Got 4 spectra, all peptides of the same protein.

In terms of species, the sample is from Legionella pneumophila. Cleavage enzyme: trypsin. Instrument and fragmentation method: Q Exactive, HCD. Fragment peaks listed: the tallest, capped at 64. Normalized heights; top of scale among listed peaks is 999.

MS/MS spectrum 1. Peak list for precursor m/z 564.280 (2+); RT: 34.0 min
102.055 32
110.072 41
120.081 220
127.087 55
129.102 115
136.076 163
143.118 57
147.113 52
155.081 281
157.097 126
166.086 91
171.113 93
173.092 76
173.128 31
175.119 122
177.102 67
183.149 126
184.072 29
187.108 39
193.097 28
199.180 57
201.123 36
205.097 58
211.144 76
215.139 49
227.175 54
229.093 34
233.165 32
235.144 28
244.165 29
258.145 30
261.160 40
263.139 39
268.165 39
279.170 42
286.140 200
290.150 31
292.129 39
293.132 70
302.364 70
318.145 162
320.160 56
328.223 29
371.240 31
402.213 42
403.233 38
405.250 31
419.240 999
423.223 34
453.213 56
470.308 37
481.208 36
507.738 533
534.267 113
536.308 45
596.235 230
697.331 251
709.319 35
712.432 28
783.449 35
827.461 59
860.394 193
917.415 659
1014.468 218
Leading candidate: IPGYYDPFR
Probability: 0.99
Assignments:
102.055 32 none
110.072 41 none
120.081 220 imm(F)
127.087 55 PG-CO internal
129.102 115 none
136.076 163 imm(Y)
143.118 57 none
147.113 52 none
155.081 281 PG internal
157.097 126 none
166.086 91 none
171.113 93 none
173.092 76 none
173.128 31 none
175.119 122 y1
177.102 67 none
183.149 126 a2
184.072 29 none
187.108 39 none
193.097 28 none
199.180 57 none
201.123 36 none
205.097 58 none
211.144 76 b2
215.139 49 none
227.175 54 none
229.093 34 none
233.165 32 none
235.144 28 none
244.165 29 none
258.145 30 none
261.160 40 none
263.139 39 none
268.165 39 b3
279.170 42 none
286.140 200 none
290.150 31 none
292.129 39 none
293.132 70 none
302.364 70 none
318.145 162 PGY internal
320.160 56 none
328.223 29 none
371.240 31 none
402.213 42 y3-NH3
403.233 38 none
405.250 31 none
419.240 999 y3
423.223 34 none
453.213 56 none
470.308 37 none
481.208 36 PGYY internal
507.738 533 y8++
534.267 113 y4
536.308 45 none
596.235 230 PGYYD internal
697.331 251 y5
709.319 35 b6
712.432 28 none
783.449 35 none
827.461 59 none
860.394 193 y6
917.415 659 y7
1014.468 218 y8

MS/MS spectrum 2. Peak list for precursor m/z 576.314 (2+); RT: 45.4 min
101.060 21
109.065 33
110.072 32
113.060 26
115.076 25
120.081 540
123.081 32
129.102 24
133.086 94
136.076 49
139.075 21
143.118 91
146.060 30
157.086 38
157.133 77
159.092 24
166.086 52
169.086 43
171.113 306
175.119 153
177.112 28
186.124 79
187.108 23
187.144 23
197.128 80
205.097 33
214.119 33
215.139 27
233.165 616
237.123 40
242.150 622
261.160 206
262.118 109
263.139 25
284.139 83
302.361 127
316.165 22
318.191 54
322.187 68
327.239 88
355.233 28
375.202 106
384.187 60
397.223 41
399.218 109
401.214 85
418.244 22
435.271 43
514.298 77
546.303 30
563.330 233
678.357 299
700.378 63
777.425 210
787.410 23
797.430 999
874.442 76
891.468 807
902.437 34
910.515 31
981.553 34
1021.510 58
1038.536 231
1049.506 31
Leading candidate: IFNVDQLFR
Probability: 0.99
Assignments:
101.060 21 none
109.065 33 none
110.072 32 none
113.060 26 none
115.076 25 none
120.081 540 imm(F)
123.081 32 none
129.102 24 none
133.086 94 none
136.076 49 none
139.075 21 none
143.118 91 none
146.060 30 none
157.086 38 none
157.133 77 none
159.092 24 none
166.086 52 none
169.086 43 none
171.113 306 none
175.119 153 y1
177.112 28 none
186.124 79 NV-CO internal
187.108 23 none
187.144 23 none
197.128 80 none
205.097 33 none
214.119 33 NV internal
215.139 27 none
233.165 616 a2
237.123 40 none
242.150 622 QL internal
261.160 206 b2
262.118 109 FN internal
263.139 25 none
284.139 83 none
302.361 127 none
316.165 22 none
318.191 54 none
322.187 68 y2
327.239 88 none
355.233 28 none
375.202 106 b3
384.187 60 none
397.223 41 none
399.218 109 none
401.214 85 none
418.244 22 y3-NH3
435.271 43 y3
514.298 77 none
546.303 30 y4-NH3
563.330 233 y4
678.357 299 y5
700.378 63 none
777.425 210 y6
787.410 23 none
797.430 999 none
874.442 76 y7-NH3
891.468 807 y7
902.437 34 none
910.515 31 none
981.553 34 none
1021.510 58 y8-NH3
1038.536 231 y8
1049.506 31 none

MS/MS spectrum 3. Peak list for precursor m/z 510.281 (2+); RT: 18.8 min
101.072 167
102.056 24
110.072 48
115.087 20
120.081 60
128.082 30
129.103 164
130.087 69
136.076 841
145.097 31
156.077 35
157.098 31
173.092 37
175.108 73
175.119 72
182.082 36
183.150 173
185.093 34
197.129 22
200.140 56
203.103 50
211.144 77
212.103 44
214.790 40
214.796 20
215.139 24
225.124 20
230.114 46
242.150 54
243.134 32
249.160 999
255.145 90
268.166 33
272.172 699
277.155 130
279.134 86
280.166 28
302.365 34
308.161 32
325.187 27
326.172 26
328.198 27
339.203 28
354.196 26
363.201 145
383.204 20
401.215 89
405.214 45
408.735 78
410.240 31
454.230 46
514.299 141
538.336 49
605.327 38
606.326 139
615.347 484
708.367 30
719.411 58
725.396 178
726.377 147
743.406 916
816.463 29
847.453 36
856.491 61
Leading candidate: YIQTLEPR
Probability: 0.99
Assignments:
101.072 167 imm(Q)
102.056 24 imm(E)
110.072 48 none
115.087 20 none
120.081 60 none
128.082 30 none
129.103 164 none
130.087 69 none
136.076 841 imm(Y)
145.097 31 none
156.077 35 none
157.098 31 none
173.092 37 none
175.108 73 none
175.119 72 y1
182.082 36 none
183.150 173 none
185.093 34 none
197.129 22 TL-H2O internal
200.140 56 none
203.103 50 none
211.144 77 none
212.103 44 QT-H2O internal
214.790 40 none
214.796 20 none
215.139 24 TL internal
225.124 20 LE-H2O internal
230.114 46 QT internal
242.150 54 IQ internal
243.134 32 LE internal
249.160 999 a2
255.145 90 y2-NH3
268.166 33 none
272.172 699 y2
277.155 130 b2
279.134 86 none
280.166 28 none
302.365 34 none
308.161 32 none
325.187 27 none
326.172 26 none
328.198 27 none
339.203 28 none
354.196 26 none
363.201 145 y6-H2O++
383.204 20 y3-H2O
401.215 89 y3
405.214 45 b3
408.735 78 none
410.240 31 none
454.230 46 none
514.299 141 y4
538.336 49 none
605.327 38 none
606.326 139 none
615.347 484 y5
708.367 30 none
719.411 58 none
725.396 178 y6-H2O
726.377 147 y6-NH3
743.406 916 y6
816.463 29 none
847.453 36 none
856.491 61 y7

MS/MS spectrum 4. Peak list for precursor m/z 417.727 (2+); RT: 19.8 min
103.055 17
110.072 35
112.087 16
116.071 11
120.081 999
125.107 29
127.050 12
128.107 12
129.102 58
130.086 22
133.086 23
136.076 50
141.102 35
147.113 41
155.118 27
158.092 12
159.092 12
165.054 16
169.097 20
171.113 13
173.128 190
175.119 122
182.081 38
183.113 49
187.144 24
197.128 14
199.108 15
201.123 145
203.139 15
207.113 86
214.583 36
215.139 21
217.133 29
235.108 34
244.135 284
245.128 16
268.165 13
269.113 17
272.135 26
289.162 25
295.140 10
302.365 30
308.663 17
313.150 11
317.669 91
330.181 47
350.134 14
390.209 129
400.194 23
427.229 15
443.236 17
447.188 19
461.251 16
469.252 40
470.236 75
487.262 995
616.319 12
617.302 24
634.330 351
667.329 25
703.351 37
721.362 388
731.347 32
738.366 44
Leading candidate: LSFPTNR
Probability: 0.99
Assignments:
103.055 17 none
110.072 35 none
112.087 16 imm(R-NH3)
116.071 11 none
120.081 999 imm(F)
125.107 29 none
127.050 12 none
128.107 12 none
129.102 58 none
130.086 22 none
133.086 23 none
136.076 50 none
141.102 35 none
147.113 41 none
155.118 27 none
158.092 12 y1-NH3
159.092 12 none
165.054 16 none
169.097 20 none
171.113 13 PT-CO internal
173.128 190 a2
175.119 122 y1
182.081 38 none
183.113 49 b2-H2O
187.144 24 none
197.128 14 none
199.108 15 PT internal
201.123 145 b2
203.139 15 none
207.113 86 SF-CO internal
214.583 36 none
215.139 21 none
217.133 29 FP-CO internal
235.108 34 SF internal
244.135 284 y4++
245.128 16 FP internal
268.165 13 none
269.113 17 none
272.135 26 y2-NH3
289.162 25 y2
295.140 10 PTN-H2O internal
302.365 30 none
308.663 17 y5-H2O++
313.150 11 PTN internal
317.669 91 y5++
330.181 47 b3-H2O
350.134 14 none
390.209 129 y3
400.194 23 none
427.229 15 b4-H2O
443.236 17 none
447.188 19 none
461.251 16 none
469.252 40 y4-H2O
470.236 75 y4-NH3
487.262 995 y4
616.319 12 y5-H2O
617.302 24 y5-NH3
634.330 351 y5
667.329 25 none
703.351 37 y6-H2O
721.362 388 y6
731.347 32 none
738.366 44 none

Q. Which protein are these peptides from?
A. LPS-assembly protein LptD (lptD, Q5ZYR4).

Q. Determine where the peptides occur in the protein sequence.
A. LSFPTNR (247-253), YIQTLEPR (550-557), IFNVDQLFR (580-588), IPGYYDPFR (829-837).

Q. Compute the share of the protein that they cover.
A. Together they cover 33 out of 839 residues (4%).